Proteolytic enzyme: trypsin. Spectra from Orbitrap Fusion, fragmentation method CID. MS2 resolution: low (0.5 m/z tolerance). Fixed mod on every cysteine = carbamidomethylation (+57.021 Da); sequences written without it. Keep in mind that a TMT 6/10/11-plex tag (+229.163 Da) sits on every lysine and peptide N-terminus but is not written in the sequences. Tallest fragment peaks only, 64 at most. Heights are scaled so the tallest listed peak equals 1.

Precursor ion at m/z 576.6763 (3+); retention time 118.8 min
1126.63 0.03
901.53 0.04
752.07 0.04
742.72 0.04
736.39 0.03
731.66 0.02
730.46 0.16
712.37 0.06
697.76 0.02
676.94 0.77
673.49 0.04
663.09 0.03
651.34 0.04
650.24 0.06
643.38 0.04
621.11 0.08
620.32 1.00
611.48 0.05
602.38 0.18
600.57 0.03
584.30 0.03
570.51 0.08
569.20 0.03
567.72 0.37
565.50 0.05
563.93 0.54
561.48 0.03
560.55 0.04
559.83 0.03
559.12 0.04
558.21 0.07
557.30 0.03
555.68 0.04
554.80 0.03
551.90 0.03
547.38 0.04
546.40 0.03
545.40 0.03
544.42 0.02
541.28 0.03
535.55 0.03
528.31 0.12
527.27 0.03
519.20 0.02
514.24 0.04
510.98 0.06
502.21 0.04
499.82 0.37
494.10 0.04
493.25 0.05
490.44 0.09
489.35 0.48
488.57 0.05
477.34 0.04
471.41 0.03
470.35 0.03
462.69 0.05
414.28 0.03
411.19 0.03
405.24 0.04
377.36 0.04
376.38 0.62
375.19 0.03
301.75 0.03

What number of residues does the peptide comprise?
12 amino acid residues.

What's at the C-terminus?
It is lysine (K).

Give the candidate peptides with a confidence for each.
GLQDSPPMALLK, probability 99%

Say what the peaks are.
376.38 is y(1), 377.36 is y(1) 13C, 489.35 is y(2), 490.44 is y(2) 13C, 499.82 is y(7)^2, 528.31 is b(3) or b(8)^2, 563.93 is b(9)^2, 602.38 is y(3), 620.32 is b(10)^2, 643.38 is b(4), 673.49 is y(4), 676.94 is b(11)^2, 730.46 is b(5), 731.66 is b(5) 13C, 901.53 is y(6), 1126.63 is b(9)

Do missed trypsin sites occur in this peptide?
No.